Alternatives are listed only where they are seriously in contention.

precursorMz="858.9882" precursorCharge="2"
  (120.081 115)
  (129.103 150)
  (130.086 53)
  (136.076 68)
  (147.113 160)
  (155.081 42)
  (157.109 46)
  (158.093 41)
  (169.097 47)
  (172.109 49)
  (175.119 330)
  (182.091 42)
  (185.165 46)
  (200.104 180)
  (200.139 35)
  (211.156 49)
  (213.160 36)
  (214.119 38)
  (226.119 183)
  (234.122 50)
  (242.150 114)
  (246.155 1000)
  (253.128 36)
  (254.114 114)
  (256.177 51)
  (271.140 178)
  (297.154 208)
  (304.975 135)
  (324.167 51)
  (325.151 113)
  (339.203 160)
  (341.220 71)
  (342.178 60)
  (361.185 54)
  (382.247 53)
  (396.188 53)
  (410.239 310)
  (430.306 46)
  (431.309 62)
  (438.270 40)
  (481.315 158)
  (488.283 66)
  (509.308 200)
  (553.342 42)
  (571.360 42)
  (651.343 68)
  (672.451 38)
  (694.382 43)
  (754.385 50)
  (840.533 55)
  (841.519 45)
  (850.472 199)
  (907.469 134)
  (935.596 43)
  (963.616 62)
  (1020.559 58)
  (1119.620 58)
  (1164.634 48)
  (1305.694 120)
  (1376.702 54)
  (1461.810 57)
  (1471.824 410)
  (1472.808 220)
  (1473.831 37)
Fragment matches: 246.155 y2 | 1471.824 b15 | 175.119 y1 | 297.154 int. AGPA | 850.472 p-NH3²⁺ | 226.119 int. PAG | 339.203 int. LPAG | 1461.810 y15 | 361.185 y3 | 256.177 b2 | 754.385 y8 | 1164.634 y12 | 157.109 y1-H2O | 553.342 b5 | 158.093 y1-NH3
Peptide: RVPLSPLSLPAGPADAR (fairly confident)
Modifications: none
Molecular formula: C76H129N23O22
Calculated monoisotopic mass: 1715.9683 Da
Matched intensity: 41%
Backbone bonds with an ion: 6 of 16
Protein's organism: Mus musculus
Measured neutral mass: 1715.962 Da

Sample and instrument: The specimen is from Mus musculus. The sample: material: male germ cells; fraction: fraction 5. Protease used: trypsin. MS2 spectra: HCD, acquired on Q Exactive HF.